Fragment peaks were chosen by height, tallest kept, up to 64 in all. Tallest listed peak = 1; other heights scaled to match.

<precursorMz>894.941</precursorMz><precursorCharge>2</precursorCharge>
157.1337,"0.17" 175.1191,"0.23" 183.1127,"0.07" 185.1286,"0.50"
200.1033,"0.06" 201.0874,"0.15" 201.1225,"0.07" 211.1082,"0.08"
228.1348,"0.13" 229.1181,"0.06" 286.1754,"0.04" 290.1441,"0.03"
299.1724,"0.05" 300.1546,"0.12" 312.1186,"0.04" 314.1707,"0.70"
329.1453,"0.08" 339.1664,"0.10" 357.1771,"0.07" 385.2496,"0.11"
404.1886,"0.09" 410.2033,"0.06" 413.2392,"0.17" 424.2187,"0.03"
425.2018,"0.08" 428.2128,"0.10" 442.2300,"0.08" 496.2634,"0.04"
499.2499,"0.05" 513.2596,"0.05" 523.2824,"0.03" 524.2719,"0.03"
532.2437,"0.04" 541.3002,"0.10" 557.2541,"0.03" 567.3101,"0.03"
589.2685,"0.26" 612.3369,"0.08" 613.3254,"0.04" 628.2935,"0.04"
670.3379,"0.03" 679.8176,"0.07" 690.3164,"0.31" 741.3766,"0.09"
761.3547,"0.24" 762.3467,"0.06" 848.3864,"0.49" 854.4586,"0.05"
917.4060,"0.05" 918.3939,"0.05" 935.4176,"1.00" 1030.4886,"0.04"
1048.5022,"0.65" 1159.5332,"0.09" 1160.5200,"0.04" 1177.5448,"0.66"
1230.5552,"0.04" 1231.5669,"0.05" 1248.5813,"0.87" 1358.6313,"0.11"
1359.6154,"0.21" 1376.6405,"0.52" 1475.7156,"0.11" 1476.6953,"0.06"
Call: LAEVQAELSSATGQNDR 99%
Modifications: none | Molecular formula: C72H121N23O30 | Calculated mass: 1787.8650 Da | Matched intensity: 92% | Backbone bonds with an ion: 15 of 16 | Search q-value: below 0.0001 | Protein: Proteasome-associated ATPase (arc, Q0RLU1) | Observed mass: 1787.867 Da | Order not shown by the fragments: L1-A2
Explained peaks:
157.1337,"0.17"(a2) 175.1191,"0.23"(y1) 183.1127,"0.07"(internal LS-18) 185.1286,"0.50"(b2)
200.1033,"0.06"(internal QA) 201.0874,"0.15"(internal AE) 201.1225,"0.07"(internal LS) 211.1082,"0.08"(internal EV-18)
228.1348,"0.13"(internal VQ) 229.1181,"0.06"(internal EV) 286.1754,"0.04"(a3) 290.1441,"0.03"(y2)
299.1724,"0.05"(internal VQA) 300.1546,"0.12"(internal AEV) 312.1186,"0.04"(?) 314.1707,"0.70"(b3)
329.1453,"0.08"(internal QAE) 339.1664,"0.10"(internal EVQ-18) 357.1771,"0.07"(internal EVQ) 385.2496,"0.11"(?)
404.1886,"0.09"(y3) 410.2033,"0.06"(?) 413.2392,"0.17"(b4) 424.2187,"0.03"(?)
425.2018,"0.08"(?) 428.2128,"0.10"(internal AEVQ) 442.2300,"0.08"(internal QAEL) 496.2634,"0.04"(?)
499.2499,"0.05"(?) 513.2596,"0.05"(?) 523.2824,"0.03"(b5-18) 524.2719,"0.03"(b5-17)
532.2437,"0.04"(y4) 541.3002,"0.10"(b5) 557.2541,"0.03"(?) 567.3101,"0.03"(?)
589.2685,"0.26"(y5) 612.3369,"0.08"(b6) 613.3254,"0.04"(?) 628.2935,"0.04"(?)
670.3379,"0.03"(?) 679.8176,"0.07"(y13-18^2) 690.3164,"0.31"(y6) 741.3766,"0.09"(b7)
761.3547,"0.24"(y7) 762.3467,"0.06"(?) 848.3864,"0.49"(y8) 854.4586,"0.05"(b8)
917.4060,"0.05"(y9-18) 918.3939,"0.05"(y9-17) 935.4176,"1.00"(y9) 1030.4886,"0.04"(y10-18)
1048.5022,"0.65"(y10) 1159.5332,"0.09"(y11-18) 1160.5200,"0.04"(y11-17) 1177.5448,"0.66"(y11)
1230.5552,"0.04"(?) 1231.5669,"0.05"(?) 1248.5813,"0.87"(y12) 1358.6313,"0.11"(y13-18)
1359.6154,"0.21"(y13-17) 1376.6405,"0.52"(y13) 1475.7156,"0.11"(y14) 1476.6953,"0.06"(?)

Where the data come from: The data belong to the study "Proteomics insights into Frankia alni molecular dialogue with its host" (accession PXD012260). Sample source (organism): Frankia alni ACN14a. The sample: strain: ACN14a. Proteins were subjected to digestion with trypsin. Data acquired on Q Exactive.